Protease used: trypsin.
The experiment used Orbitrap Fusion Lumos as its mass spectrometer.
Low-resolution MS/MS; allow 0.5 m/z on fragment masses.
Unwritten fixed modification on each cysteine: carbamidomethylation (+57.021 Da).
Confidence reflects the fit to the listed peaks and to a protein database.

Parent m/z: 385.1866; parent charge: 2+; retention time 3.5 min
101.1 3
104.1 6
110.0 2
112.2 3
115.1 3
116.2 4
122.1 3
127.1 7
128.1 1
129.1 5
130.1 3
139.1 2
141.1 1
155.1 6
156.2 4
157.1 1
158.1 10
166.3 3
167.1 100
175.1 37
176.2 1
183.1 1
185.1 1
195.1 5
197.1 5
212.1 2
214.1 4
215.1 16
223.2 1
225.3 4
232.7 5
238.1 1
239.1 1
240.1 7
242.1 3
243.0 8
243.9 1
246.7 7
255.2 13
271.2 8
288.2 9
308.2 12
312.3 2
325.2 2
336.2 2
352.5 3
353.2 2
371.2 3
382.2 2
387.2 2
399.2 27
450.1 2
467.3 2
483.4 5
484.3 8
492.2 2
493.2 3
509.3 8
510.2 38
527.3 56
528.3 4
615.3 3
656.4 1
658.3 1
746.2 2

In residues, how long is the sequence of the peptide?
The peptide has 7 residues.

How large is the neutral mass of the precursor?
768.359 Da, i.e. (m/z − 1.00728) × 2.

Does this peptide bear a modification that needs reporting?
Yes, the following: cyclisation to pyroglutamate on the N-terminus.

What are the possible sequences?
(pyro)-QMVGHSK, 0.95

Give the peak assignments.
M immonium 104.1; b1 112.2; y1-H2O 129.1; a2 215.1; b2 243.0; y5-H2O(2+) 255.2; y3-H2O 353.2; y3 371.2; b4 399.2; y5-H2O 509.3; y5-NH3 510.2; y5 527.3; y5 M+1 528.3

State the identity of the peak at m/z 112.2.
For m/z 112.2, the assignment is b1: the first residue (Q), charge 1+.

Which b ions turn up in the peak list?
b1, b2 and b4.

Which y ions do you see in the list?
y3 and y5.

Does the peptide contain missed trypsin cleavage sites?
No.